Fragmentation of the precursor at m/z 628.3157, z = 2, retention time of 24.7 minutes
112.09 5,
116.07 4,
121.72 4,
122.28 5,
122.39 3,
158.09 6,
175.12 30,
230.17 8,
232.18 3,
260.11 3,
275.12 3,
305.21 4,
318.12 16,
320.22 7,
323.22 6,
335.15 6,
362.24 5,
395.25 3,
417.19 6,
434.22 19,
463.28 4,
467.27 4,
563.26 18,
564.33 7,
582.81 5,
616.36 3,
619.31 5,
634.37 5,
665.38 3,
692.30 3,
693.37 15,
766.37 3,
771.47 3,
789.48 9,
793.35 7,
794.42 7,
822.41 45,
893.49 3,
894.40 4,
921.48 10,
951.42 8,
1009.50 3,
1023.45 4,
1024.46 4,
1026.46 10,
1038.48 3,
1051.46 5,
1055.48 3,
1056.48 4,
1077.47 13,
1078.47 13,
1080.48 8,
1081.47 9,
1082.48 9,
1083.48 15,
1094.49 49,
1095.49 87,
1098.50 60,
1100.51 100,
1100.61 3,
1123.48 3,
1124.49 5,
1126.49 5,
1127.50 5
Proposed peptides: {"[TMTpro]-GTTEEVC[Carbamidomethyl]R": "99%"}
Molecular formula: C44[13C]7H87N13[15N]2O19S
Calculated mass: 1254.6199 Da
Error: -2.4 ppm
Explained intensity: 31%
Observed mass: 1254.617 Da
Residues whose order the peaks leave open: none
Explained peaks: [(175.12, "y1"), (335.15, "y2"), (434.22, "y3"), (563.26, "y4"), (692.30, "y5"), (793.35, "y6"), (894.40, "y7"), (362.24, "b1"), (463.28, "b2"), (564.33, "b3"), (693.37, "b4"), (822.41, "b5"), (921.48, "b6"), (158.09, "y1-NH3"), (318.12, "y2-NH3"), (417.19, "y3-NH3"), (665.38, "a4"), (794.42, "a5"), (893.49, "a6"), (619.31, "p-H2O^2"), (112.09, "imm. R-NH3"), (305.21, "intact tag")]

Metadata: Sample: Homo sapiens. Peptides were produced with trypsin as the protease. Recorded with HCD fragmentation (instrument: Orbitrap Exploris 480).